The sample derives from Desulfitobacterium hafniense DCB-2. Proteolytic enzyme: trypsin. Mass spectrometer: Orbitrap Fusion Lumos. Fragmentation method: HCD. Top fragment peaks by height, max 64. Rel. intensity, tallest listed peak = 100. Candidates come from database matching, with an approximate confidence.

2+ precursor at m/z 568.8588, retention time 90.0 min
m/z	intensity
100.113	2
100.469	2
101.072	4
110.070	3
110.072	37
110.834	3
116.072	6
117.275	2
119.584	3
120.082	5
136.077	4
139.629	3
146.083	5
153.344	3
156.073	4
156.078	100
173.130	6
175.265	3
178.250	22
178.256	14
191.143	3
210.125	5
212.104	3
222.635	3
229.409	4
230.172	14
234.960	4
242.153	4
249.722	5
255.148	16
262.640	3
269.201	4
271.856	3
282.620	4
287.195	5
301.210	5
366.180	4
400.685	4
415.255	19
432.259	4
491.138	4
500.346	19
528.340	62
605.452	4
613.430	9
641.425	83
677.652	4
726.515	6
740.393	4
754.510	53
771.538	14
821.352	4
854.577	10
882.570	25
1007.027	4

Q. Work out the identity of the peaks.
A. 156.078 -> y1 +H, 255.148 -> y2 +V, 301.210 -> b1 +[TMT6plex]-A, 415.255 -> b2 +N, 528.340 -> b3 +L, 641.425 -> b4 +L, 754.510 -> b5 +L, 882.570 -> b6 +Q, 366.180 -> y3-NH3, 500.346 -> a3, 613.430 -> a4, 726.515 -> a5, 854.577 -> a6, 242.153 -> internal LQ, 101.072 -> imm Q, 110.072 -> imm H, 230.172 -> cleaved tag

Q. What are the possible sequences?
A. [TMT6plex]-ANLLLQVH
How sure: high, 99%
Not ruled out: none found

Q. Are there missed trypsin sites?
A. No, none.

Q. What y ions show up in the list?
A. y1 and y2.

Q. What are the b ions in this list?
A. b1, b2, b3, b4, b5 and b6.

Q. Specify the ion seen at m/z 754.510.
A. m/z 754.510 corresponds to b5, i.e. the first 5 residues (ANLLL), charge 1+.